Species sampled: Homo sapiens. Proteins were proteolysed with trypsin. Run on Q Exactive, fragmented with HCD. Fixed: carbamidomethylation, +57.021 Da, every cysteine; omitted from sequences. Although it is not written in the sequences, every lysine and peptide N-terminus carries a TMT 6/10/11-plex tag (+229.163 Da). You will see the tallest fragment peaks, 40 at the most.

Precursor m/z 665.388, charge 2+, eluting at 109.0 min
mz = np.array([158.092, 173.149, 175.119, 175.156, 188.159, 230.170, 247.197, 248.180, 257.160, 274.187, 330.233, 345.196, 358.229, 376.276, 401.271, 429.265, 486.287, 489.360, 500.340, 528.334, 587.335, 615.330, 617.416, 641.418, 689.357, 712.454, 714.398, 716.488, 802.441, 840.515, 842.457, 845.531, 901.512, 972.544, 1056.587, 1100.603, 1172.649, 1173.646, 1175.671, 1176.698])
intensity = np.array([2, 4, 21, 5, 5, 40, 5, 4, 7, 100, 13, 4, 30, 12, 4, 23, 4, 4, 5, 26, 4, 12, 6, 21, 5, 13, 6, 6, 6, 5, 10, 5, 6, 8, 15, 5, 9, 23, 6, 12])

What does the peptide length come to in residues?
Residues: 10.

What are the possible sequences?
QAVLAQTDVR [very high]

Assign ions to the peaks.
y1-NH3: 158.09
y1: 175.12
whole tag: 230.17
y2-NH3: 257.16
y2: 274.19
a1: 330.23
b1: 358.23
a2: 401.27
b2: 429.27
a3: 500.34
b3: 528.33
b4: 641.42
y6: 689.36
b5: 712.45
y7: 802.44
b6: 840.52
y8: 901.51
y9: 972.54
b8: 1056.59